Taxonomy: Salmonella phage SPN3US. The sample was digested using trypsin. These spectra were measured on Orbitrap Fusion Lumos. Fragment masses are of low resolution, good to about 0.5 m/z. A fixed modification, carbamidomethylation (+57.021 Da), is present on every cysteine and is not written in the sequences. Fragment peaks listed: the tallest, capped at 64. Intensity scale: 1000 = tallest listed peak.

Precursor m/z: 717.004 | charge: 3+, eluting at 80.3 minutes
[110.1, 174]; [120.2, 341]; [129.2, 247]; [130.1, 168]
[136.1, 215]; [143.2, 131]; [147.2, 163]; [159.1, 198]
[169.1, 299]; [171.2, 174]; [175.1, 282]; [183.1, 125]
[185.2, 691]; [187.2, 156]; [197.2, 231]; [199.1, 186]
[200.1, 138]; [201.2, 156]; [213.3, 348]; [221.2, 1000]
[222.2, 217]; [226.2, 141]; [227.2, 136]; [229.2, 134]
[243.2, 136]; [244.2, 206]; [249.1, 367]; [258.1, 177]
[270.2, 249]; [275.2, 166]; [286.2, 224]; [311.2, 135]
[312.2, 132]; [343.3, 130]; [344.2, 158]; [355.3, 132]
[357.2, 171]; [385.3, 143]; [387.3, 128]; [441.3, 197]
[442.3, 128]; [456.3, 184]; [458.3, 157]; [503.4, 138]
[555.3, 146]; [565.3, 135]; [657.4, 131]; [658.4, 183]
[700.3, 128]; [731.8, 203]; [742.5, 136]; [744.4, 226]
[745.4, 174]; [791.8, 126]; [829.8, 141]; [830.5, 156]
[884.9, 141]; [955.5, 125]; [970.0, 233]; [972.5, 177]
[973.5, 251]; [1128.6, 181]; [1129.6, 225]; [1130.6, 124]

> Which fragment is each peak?
110.1	immonium H
120.2	immonium F
159.1	immonium W
175.1	y1
221.2	a2
249.1	b2
441.3	y3
657.4	y5
744.4	y6
829.8	y14++
955.5	y8-NH3
972.5	y8
1128.6	y10

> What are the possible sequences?
TFENPVFWGVDLSSEHER [0.99]

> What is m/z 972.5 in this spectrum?
That peak, m/z 972.5, is y8: the last 8 residues (DLSSEHER), charge 1+.

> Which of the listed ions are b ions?
b2.